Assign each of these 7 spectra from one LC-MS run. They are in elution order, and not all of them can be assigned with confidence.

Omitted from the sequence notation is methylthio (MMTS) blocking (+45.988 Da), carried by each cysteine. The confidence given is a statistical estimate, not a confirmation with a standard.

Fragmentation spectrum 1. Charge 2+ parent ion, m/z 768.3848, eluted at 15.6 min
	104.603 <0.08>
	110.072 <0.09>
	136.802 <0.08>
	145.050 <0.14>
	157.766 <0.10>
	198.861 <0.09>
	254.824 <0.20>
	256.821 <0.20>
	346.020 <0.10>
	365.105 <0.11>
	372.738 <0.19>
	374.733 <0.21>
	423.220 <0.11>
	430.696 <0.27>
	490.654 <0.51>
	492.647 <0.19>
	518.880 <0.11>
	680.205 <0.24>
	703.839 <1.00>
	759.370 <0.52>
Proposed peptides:
  RGTYPSPTSPVAM(+15.99)R, probability 30%
Fragment assignments:
  759.370 b7

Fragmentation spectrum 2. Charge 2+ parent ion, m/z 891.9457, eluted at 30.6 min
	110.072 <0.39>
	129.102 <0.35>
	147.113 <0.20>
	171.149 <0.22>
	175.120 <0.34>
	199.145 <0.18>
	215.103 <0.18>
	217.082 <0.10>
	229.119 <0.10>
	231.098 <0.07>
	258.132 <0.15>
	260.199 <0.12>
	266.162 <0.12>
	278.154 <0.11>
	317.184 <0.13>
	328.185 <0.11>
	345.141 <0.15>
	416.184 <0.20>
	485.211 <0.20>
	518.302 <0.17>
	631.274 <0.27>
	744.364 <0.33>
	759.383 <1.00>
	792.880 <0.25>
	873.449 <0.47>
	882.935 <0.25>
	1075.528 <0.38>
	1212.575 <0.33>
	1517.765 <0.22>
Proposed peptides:
  VVEATAHGLSHSQSTMK, probability 90%
Modified residues: none | Precursor error: +2.1 ppm | Protein match: Platelet-derived growth factor receptor beta (PDGFRB, A0A8V0YZE5)
Fragment assignments:
  110.072 Imm-H
  1075.528 y10
  129.102 y1-18
  744.364 b15-18^2
  1212.575 y11
  792.880 y15^2
  882.935 parent-18^2
  171.149 a2
  147.113 y1
  199.145 b2
  278.154 y2
  328.185 b3

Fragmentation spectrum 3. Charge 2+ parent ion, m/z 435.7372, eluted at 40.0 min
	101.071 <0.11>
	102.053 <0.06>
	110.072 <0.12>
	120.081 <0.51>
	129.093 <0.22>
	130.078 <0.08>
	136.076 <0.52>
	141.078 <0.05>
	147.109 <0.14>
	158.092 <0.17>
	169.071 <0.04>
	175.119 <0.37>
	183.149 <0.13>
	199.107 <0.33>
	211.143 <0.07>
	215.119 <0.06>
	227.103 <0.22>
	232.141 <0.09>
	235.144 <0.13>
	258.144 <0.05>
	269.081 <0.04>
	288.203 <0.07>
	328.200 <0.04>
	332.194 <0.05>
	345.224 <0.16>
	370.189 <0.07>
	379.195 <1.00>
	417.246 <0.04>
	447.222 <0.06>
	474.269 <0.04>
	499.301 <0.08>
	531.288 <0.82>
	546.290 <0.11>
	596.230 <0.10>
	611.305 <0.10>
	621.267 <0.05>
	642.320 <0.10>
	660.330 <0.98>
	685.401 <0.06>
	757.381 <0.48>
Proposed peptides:
  LPEGELGR, probability 99%
Modified residues: none | Precursor error: -1.0 ppm
Fragment assignments:
  379.195 y7^2
  660.330 y6
  531.288 y5
  757.381 y7
  175.119 y1
  199.107 int PE-28
  227.103 int PE
  158.092 y1-17
  345.224 y3
  183.149 a2
  642.320 y6-18
  232.141 y2
  370.189 y7-18^2
  211.143 b2
  474.269 y4
  328.200 y3-17

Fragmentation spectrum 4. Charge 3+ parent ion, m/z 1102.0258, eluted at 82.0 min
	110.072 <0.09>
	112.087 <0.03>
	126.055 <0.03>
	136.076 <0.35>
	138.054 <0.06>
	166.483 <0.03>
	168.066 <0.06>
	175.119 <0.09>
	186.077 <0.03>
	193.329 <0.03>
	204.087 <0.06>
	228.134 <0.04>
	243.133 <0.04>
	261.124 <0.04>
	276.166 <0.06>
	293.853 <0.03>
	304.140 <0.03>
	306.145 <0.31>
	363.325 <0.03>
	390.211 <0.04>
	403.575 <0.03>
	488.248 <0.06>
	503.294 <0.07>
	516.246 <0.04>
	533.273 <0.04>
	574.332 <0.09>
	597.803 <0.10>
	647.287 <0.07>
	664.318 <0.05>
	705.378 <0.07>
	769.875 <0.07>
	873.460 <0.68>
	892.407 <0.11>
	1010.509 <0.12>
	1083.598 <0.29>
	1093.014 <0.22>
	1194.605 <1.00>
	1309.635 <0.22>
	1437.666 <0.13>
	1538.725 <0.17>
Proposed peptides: unidentified

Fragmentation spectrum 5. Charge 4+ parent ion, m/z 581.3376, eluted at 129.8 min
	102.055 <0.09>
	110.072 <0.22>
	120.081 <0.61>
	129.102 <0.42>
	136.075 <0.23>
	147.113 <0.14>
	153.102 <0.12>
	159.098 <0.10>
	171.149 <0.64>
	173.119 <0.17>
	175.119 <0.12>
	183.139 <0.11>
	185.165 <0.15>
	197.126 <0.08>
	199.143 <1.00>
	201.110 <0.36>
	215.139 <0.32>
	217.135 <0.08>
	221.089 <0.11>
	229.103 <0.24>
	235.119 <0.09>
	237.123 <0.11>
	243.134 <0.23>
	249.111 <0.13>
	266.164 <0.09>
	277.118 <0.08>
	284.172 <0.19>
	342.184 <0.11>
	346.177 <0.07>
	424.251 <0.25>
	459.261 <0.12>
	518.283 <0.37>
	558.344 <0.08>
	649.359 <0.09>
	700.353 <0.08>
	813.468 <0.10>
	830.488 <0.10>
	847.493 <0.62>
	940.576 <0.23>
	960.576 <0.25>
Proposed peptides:
  IEPMIIEDLSLKPVLIPHHK, probability 90%
Modified residues: none | Precursor error: +1.4 ppm | Protein match: SEC23-interacting protein (SEC23IP, A0A8V0XG70)
Fragment assignments:
  129.102 y1-18
  518.283 y4
  215.139 a2
  243.134 b2
  940.576 y8
  110.072 Imm-H
  284.172 y2
  147.113 y1
  342.184 int PMI
  813.468 y14^2
  102.055 Imm-E

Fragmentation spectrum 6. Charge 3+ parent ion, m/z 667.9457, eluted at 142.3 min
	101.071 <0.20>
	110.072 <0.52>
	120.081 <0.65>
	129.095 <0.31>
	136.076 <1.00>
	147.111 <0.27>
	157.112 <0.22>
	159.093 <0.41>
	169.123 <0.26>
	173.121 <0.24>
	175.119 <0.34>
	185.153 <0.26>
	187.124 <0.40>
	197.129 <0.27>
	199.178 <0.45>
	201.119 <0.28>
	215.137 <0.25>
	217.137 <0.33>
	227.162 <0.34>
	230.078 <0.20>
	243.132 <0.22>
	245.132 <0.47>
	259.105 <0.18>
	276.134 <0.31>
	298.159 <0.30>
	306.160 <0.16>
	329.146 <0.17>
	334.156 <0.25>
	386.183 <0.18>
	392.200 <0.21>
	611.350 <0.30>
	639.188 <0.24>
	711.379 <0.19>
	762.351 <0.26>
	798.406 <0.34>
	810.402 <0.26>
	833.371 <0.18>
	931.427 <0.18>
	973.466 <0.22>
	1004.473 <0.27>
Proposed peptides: unknown

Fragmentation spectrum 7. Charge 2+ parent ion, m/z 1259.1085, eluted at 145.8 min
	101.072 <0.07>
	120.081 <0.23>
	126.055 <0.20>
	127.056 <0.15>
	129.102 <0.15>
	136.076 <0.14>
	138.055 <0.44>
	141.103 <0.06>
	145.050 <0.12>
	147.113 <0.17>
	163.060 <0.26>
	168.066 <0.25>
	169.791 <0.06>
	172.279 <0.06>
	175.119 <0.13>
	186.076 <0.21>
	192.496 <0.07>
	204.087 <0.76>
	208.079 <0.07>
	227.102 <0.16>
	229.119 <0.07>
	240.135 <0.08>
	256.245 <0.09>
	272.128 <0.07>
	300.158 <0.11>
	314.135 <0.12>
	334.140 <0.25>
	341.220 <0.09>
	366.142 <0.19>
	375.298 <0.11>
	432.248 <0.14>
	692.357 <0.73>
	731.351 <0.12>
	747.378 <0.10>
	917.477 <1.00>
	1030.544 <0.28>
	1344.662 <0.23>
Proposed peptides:
  FGELSPESYYWQLPQPYLGDK, probability 80%
Fragment assignments:
  917.477 y8
  692.357 y6
  1030.544 y9
  334.140 b3
  120.081 Imm-F
  147.113 y1
  129.102 y1-18
  136.076 Imm-Y
  432.248 y4
  314.135 int SPE
  300.158 int GEL
  101.072 Imm-Q

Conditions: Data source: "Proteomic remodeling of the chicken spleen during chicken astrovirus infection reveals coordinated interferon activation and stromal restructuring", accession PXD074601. Sample from Gallus gallus. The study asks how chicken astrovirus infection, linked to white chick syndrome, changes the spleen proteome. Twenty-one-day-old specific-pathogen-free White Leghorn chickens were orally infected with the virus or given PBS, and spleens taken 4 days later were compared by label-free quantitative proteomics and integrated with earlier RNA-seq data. The sample: strain: specific-pathogen-free White Leghorn; material: spleen; time: 4 days post-infection. The digest was prepared with trypsin. The mass spectrometer was Q Exactive.